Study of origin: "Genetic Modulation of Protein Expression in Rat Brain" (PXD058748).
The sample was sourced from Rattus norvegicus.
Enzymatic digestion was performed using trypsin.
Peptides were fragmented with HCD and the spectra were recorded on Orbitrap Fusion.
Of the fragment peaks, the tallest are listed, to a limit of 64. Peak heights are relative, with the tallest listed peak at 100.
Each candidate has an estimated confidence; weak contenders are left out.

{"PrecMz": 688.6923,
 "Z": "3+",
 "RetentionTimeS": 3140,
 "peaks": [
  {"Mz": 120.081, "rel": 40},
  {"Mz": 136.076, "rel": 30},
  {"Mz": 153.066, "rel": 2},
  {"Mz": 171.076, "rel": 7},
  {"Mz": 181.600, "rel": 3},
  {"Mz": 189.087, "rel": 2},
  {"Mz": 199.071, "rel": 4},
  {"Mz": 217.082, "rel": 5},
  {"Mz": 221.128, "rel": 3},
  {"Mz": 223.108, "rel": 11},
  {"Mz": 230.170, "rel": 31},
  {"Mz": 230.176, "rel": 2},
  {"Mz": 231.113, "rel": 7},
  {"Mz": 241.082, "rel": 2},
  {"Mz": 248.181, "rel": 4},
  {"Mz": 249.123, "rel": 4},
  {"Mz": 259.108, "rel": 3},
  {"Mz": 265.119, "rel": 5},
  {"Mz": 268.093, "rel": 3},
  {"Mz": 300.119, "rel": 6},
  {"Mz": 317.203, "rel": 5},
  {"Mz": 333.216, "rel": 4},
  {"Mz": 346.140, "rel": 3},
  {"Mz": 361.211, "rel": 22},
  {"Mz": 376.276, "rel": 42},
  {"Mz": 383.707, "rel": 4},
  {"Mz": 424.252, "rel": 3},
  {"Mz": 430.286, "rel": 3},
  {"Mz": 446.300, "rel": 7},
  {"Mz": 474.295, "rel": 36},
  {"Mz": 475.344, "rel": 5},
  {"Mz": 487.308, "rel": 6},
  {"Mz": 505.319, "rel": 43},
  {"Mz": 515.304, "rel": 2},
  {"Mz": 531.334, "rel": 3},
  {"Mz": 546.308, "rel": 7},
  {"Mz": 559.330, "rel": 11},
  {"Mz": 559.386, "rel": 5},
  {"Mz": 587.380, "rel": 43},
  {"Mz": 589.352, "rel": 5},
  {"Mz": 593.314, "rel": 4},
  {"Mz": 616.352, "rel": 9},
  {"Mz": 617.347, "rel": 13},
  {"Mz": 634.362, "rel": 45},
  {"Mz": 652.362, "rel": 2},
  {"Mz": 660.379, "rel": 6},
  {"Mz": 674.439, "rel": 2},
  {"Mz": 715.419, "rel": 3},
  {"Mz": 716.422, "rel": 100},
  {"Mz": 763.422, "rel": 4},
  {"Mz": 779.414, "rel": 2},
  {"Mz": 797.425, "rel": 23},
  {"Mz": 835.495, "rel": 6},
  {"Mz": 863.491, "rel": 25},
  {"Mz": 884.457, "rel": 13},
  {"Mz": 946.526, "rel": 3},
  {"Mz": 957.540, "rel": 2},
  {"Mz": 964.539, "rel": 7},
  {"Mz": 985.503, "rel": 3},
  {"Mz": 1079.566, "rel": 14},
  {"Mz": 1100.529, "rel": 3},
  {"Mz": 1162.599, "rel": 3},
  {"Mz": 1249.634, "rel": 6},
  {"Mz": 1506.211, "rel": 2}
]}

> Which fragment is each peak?
y1 +K[TMT6plex] = 376.276; y2 +E = 505.319; y3 +E = 634.362; y4 +Y = 797.425; y5 +S = 884.457; y6 +T = 985.503; y7 +D = 1100.529; b1 +[TMT6plex]-M = 361.211; b2 +L = 474.295; b3 +L = 587.380; b4 +E = 716.422; b5 +F = 863.491; b6 +T = 964.539; b7 +D = 1079.566; y2-H2O = 487.308; y3-H2O = 616.352; y4-H2O = 779.414; b6-H2O = 946.526; b8-H2O = 1162.599; b9-H2O = 1249.634; a1 = 333.216; a2 = 446.300; a3 = 559.386; a5 = 835.495; internal-TS-H2O = 171.076; internal-TS = 189.087; internal-TD-H2O = 199.071; internal-TD = 217.082; internal-FT-CO = 221.128; internal-FT-H2O = 231.113; internal-FT = 249.123; immonium F = 120.081; immonium Y = 136.076; tag ion = 230.170

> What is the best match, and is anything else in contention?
{"[TMT6plex]-MLLEFTDTSYEEK[TMT6plex]": "firm, 99%"}

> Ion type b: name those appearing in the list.
b1, b2, b3, b4, b5, b6 and b7.

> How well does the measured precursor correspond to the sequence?
+0.6 ppm, based on a calculated m/z of 688.6919.